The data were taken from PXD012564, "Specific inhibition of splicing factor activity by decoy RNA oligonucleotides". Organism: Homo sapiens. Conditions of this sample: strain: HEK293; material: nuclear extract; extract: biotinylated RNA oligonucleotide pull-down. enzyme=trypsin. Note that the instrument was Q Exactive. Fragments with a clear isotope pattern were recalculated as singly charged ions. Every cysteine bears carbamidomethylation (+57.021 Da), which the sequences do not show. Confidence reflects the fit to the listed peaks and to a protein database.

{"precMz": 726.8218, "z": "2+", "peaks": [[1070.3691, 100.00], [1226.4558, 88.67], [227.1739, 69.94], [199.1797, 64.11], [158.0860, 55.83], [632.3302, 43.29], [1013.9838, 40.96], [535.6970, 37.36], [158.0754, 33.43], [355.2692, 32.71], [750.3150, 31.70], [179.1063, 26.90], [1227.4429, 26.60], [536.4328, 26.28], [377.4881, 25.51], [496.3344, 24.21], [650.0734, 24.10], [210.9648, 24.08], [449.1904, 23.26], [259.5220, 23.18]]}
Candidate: LLGVCCSVDNCR
Reliability: 90%
Mods: only the fixed ones | Molecular formula: C56H97N19O20S3 | Calculated mass: 1451.6319 Da | Intensity explained: 50% | Cleavages seen: 4 of 11 | Organism: Homo sapiens
Fragment matches: 1070.3691 = y8, 1226.4558 = y10, 227.1739 = b2, 199.1797 = a2, 535.6970 = y8^2, 750.3150 = y6, 449.1904 = y3